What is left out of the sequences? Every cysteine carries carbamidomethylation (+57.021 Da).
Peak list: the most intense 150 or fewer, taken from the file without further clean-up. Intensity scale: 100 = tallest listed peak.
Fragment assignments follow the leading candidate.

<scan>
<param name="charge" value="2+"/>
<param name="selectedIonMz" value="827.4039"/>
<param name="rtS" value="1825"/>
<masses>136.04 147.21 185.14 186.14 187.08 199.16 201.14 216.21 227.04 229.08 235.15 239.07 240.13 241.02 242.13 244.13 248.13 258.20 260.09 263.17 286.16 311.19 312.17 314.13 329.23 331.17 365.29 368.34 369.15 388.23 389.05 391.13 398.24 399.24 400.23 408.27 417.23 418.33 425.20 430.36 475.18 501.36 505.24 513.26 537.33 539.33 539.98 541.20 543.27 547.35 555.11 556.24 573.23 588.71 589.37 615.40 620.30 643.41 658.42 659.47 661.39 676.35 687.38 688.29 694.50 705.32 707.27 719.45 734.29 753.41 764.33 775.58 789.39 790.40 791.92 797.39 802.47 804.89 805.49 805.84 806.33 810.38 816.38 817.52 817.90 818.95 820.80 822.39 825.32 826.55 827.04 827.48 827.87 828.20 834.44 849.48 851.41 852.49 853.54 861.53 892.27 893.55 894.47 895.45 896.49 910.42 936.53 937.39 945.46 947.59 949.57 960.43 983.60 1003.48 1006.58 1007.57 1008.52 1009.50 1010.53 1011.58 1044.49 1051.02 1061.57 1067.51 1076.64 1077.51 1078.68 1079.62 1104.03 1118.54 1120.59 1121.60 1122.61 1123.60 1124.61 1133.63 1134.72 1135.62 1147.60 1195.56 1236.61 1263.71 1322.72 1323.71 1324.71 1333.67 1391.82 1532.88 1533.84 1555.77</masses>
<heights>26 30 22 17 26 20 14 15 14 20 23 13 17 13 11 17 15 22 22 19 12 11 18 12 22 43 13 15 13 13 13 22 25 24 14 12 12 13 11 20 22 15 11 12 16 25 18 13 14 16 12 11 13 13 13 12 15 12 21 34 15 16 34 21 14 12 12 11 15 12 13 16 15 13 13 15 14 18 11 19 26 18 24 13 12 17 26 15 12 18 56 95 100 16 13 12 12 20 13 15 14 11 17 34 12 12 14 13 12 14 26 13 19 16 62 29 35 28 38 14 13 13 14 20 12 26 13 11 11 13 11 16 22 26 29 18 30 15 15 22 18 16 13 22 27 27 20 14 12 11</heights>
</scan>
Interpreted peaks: 147.21 is y1; 235.15 is a2; 260.09 is y2; 263.17 is b2; 331.17 is y3; 391.13 is b3; 430.36 is y4; 501.36 is y5; 620.30 is a5; 687.38 is y7; 705.32 is b6; 802.47 is y8; 834.44 is b7-H2O; 852.49 is b7; 853.54 is b7 M+1; 949.57 is y9; 1006.58 is y10; 1007.57 is y10 M+1; 1134.72 is y11; 1135.62 is y11 M+1; 1263.71 is y12; 1323.71 is b12; 1391.82 is y13
Suggested sequence: MMQEQGFDVSAVAIK - 0.99
Modifications: none; Formula: C71H116N18O23S2; Calculated monoisotopic mass: 1652.7902 Da; Mass error: +1.8 ppm; Intensity explained: 19%; Bonds covered: 12 of 14; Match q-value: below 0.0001; Protein's organism: Nitrosopumilus maritimus; Precursor neutral mass: 1652.793 Da; Order not shown by the fragments: V9-S10

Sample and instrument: The sample was taken from Nitrosopumilus maritimus SCM1. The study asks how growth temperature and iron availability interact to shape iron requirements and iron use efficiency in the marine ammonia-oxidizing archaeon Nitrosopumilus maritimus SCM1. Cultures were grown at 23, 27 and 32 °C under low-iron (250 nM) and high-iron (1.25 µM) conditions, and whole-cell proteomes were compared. Conditions of this sample: strain: SCM1; material: whole cells; medium: trace metal clean medium with 1 mM ammonia. The protease used was trypsin. The instrument used was Orbitrap Fusion. Expect fragment mass errors of up to 0.5 m/z.